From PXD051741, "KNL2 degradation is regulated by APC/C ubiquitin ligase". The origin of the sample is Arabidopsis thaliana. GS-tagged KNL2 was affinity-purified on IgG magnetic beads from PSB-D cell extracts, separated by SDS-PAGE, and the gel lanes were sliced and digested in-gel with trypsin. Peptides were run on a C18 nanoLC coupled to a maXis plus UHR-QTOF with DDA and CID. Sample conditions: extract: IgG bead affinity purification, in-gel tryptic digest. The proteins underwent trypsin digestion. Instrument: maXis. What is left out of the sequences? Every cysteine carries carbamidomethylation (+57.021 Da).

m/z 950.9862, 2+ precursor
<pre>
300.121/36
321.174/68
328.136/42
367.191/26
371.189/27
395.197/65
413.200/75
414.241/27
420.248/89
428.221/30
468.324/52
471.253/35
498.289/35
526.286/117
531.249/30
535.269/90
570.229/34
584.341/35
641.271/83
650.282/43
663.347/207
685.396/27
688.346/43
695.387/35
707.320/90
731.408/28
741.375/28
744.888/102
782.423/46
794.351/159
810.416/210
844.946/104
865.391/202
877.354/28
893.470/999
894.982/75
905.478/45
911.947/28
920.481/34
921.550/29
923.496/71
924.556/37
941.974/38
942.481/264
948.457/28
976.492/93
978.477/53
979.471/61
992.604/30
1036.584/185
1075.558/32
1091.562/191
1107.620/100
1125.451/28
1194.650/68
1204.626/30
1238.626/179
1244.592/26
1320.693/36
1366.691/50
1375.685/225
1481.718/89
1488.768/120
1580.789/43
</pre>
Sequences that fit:
1. DPSILHFLLASGDDVSSK	99%
Molecular formula: C84H133N21O29
Theoretical neutral mass: 1899.9578 Da
Intensity explained: 80%
Cleavages seen: 14 of 17
Neutral mass: 1899.958 Da
Order not shown by the fragments: G12-D13, S16-K18
Peak assignments: y3 321.174, y4 420.248, y5 535.269, y7 707.320, y8 794.351, y9 865.391, y10 978.477, y11 1091.562, y12 1238.626, y13 1375.685, y13²⁺ 688.346, y14 1488.768, y14²⁺ 744.888, y16²⁺ 844.946, y17²⁺ 893.470, b3 300.121, b4 413.200, b5 526.286, b6 663.347, b7 810.416, b8 923.496, b9 1036.584, b10 1107.620, b11 1194.650, b13 1366.691, b14 1481.718, b14²⁺ 741.375, b15 1580.789, b4-H2O 395.197, b8-H2O 905.478, a5 498.289, a7 782.423, prec-H2O²⁺ 941.974, prec-NH3²⁺ 942.481, internal-PSILHF 695.387